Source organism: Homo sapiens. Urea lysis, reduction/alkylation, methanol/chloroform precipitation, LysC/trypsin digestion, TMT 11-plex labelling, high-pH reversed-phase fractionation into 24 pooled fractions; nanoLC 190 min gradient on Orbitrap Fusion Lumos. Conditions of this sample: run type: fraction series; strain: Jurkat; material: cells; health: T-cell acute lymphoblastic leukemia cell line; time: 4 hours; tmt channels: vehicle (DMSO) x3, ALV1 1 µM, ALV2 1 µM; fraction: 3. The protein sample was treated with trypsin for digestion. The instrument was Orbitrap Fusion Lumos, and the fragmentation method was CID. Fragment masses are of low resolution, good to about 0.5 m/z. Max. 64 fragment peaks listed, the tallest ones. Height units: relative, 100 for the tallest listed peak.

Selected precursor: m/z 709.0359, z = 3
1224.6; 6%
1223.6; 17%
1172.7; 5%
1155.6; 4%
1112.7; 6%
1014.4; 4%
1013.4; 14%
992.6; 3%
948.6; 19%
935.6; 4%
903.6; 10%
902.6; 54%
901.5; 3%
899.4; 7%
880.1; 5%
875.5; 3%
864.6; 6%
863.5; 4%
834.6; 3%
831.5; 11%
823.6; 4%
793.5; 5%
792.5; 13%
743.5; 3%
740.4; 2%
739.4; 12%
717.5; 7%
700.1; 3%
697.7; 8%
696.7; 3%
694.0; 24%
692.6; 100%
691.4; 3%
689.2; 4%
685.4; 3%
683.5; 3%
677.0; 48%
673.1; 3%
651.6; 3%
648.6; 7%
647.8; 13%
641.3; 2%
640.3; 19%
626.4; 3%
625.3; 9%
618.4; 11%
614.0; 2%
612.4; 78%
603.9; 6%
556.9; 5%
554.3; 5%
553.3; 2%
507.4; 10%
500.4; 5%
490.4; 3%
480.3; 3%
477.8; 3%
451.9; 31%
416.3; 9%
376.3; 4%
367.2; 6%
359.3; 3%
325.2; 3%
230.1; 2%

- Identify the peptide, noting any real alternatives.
  [TMT6plex]-IFQVNAPINC[Carbamidomethyl]VC[Carbamidomethyl]LHPN
Conf.: 99%

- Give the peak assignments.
  230.1 -> y2, 367.2 -> y3, 416.3 -> b5^2+, 451.9 -> b6^2+, 480.3 -> y4, 490.4 -> b2, 507.4 -> y8^2+, 556.9 -> b8^2+, 612.4 -> y10^2+, 614.0 -> b9^2+, 618.4 -> b3, 640.3 -> y5, 641.3 -> y5 M+1, 647.8 -> y11^2+, 694.0 -> b10^2+, 717.5 -> b4, 739.4 -> y6, 740.4 -> y6 M+1, 743.5 -> b11^2+, 823.6 -> b12^2+, 831.5 -> b5, 880.1 -> b13^2+, 899.4 -> y7, 902.6 -> b6, 903.6 -> b6 M+1, 948.6 -> b14^2+, 1013.4 -> y8, 1014.4 -> y8 M+1, 1112.7 -> b8, 1223.6 -> y10, 1224.6 -> y10 M+1

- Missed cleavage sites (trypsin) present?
  Zero.